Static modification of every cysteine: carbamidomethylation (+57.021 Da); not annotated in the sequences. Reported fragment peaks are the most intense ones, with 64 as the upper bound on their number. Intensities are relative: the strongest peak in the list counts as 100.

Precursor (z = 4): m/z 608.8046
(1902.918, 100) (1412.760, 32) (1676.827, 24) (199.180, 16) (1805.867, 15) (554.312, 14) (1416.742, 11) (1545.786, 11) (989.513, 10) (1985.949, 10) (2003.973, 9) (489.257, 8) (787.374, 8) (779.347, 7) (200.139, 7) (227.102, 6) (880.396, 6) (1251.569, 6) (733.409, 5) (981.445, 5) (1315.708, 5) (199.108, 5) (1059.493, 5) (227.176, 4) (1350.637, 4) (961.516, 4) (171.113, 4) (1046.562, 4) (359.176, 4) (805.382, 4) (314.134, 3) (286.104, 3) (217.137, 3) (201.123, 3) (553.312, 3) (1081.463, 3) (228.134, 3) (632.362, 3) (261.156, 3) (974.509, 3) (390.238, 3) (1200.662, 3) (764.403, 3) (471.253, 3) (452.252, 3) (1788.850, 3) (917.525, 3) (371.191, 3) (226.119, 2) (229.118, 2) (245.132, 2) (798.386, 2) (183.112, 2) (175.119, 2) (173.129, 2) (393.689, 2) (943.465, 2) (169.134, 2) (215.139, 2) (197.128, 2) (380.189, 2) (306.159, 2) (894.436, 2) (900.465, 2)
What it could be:
  LIDSTPEMESEIEKEREQIR (fairly confident)
Modified residues: none; Calculated mass: 2431.1901 Da; Matched intensity: 53%; Protein's organism: Nematostella vectensis; Measured neutral mass: 2431.189 Da
Marked peaks:
171.11  TP-CO internal
175.12  y1
199.11  TP internal
199.18  a2
201.12  ID-CO internal
227.10  PE internal
227.18  b2
229.12  ID internal
371.19  EQI internal
894.44  y14-H2O++
1200.66  y9
1416.74  y11
1545.79  y12
1676.83  y13
1788.85  y14-NH3
1805.87  y14
1902.92  y15
1985.95  y16-H2O
2003.97  y16

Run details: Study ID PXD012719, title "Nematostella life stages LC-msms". Source organism: Nematostella vectensis. For digestion, trypsin was used. The spectra were recorded on Q Exactive. Note that fragments of known charge are reported as if singly charged.